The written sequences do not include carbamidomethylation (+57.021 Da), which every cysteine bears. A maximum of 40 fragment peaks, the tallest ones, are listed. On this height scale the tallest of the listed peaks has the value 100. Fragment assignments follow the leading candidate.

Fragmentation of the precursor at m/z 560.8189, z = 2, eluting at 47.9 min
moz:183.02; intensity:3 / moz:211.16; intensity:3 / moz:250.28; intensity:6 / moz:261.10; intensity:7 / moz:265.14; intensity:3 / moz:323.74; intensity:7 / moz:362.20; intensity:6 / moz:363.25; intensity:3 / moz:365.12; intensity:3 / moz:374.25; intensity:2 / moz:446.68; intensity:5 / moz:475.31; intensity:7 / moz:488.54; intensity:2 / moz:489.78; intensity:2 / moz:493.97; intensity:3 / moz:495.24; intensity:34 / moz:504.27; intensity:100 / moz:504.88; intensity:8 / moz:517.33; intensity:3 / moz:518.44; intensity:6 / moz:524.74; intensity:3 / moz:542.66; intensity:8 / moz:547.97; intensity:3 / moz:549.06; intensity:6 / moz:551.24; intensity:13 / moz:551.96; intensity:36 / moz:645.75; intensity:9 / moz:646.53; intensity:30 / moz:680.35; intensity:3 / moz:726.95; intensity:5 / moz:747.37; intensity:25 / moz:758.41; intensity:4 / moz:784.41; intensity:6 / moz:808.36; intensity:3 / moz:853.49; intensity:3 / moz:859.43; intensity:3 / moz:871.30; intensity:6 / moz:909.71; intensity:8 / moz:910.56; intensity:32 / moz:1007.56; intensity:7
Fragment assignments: y2 = 250.28 | y6 = 646.53 | y6 2+ = 323.74 | y7 = 747.37 | y8 = 910.56 | y9 = 1007.56 | y9 2+ = 504.27 | b2 = 211.16 | b3 = 374.25 | b7 = 758.41 | b8 = 871.30 | y9-H2O 2+ = 495.24 | b8-H2O = 853.49 | parent-H2O 2+ = 551.96
Top hit: IPYTPGEIPK(+6) 99%
Error: -3.5 ppm
Share of listed intensity explained: 69%
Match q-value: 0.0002
Species: Mus musculus
Order not fixed by the main ion series: P5-E7, P9-K10

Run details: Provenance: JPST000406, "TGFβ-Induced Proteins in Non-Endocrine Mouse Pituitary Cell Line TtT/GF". The material is from Mus musculus. Experimental condition: strain: TtT/GF; material: cultured cells; silac mix: vehicle (light) and TGFβ (heavy); fraction: fraction 13. The protein sample was treated with trypsin for digestion. The peptides were measured on LTQ Orbitrap. MS2 resolution: low (0.5 m/z tolerance).